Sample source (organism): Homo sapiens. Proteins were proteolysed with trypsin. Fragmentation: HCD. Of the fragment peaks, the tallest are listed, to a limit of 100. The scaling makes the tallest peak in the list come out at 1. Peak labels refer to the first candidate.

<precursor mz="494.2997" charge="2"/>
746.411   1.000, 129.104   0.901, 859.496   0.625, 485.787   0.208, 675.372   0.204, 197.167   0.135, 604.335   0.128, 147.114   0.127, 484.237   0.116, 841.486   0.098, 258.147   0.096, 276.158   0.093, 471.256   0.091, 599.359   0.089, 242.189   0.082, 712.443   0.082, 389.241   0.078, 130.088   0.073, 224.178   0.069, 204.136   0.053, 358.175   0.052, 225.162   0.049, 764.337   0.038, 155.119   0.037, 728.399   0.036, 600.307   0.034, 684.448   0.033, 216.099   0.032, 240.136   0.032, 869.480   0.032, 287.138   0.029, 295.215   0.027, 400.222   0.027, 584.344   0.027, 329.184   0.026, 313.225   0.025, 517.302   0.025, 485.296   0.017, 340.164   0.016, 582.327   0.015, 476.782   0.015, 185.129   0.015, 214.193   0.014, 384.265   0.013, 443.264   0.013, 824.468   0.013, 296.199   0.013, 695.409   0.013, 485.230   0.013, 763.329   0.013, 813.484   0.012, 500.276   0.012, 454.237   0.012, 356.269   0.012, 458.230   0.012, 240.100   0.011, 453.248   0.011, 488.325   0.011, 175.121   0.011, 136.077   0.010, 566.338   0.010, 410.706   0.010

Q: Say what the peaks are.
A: 147.114 (y(1)) | 276.158 (y(2)) | 389.241 (y(3)) | 517.302 (y(4)) | 604.335 (y(5)) | 675.372 (y(6)) | 746.411 (y(7)) | 859.496 (y(8)) | 242.189 (b(2)) | 313.225 (b(3)) | 384.265 (b(4)) | 599.359 (b(6)) | 712.443 (b(7)) | 841.486 (b(8)) | 129.104 (y(1)-H2O) | 130.088 (y(1)-NH3) | 258.147 (y(2)-H2O) | 500.276 (y(4)-NH3) | 329.184 (y(6)-H2O++) | 728.399 (y(7)-H2O) | 224.178 (b(2)-H2O) | 225.162 (b(2)-NH3) | 295.215 (b(3)-H2O) | 296.199 (b(3)-NH3) | 582.327 (b(6)-NH3) | 695.409 (b(7)-NH3) | 214.193 (a(2)) | 356.269 (a(4)) | 684.448 (a(7)) | 813.484 (a(8)) | 485.296 (parent-H2O++) | 485.787 (parent-NH3++) | 185.129 (int. LA) | 216.099 (int. SQ) | 287.138 (int. ASQ) | 358.175 (int. AASQ) | 400.222 (int. ASQI) | 458.230 (int. SQIE)

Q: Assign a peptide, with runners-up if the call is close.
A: KLAASQIEK
Confidence: 0.99
Lower-ranked matches: none